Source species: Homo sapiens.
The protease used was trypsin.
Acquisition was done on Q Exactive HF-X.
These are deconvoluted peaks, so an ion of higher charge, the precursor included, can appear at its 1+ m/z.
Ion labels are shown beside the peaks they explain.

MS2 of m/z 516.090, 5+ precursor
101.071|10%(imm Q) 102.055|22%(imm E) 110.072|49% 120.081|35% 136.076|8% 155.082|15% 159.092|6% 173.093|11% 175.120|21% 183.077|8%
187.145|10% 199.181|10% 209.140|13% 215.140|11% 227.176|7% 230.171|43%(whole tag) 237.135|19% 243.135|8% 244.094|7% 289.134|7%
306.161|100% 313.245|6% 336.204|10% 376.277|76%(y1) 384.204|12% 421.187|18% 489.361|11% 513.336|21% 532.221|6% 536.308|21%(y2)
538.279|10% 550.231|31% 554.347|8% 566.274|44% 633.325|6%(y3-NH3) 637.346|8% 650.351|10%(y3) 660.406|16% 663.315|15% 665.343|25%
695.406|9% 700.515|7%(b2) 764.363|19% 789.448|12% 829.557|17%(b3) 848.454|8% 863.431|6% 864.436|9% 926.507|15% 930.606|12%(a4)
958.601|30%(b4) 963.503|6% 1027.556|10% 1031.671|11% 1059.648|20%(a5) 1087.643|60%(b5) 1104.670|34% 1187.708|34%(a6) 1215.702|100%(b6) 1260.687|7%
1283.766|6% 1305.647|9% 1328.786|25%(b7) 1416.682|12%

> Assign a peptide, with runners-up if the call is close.
[TMT6plex]-K[TMT6plex]LEEEQIILEDQNC[Carbamidomethyl]K[TMT6plex]
Match confidence: firm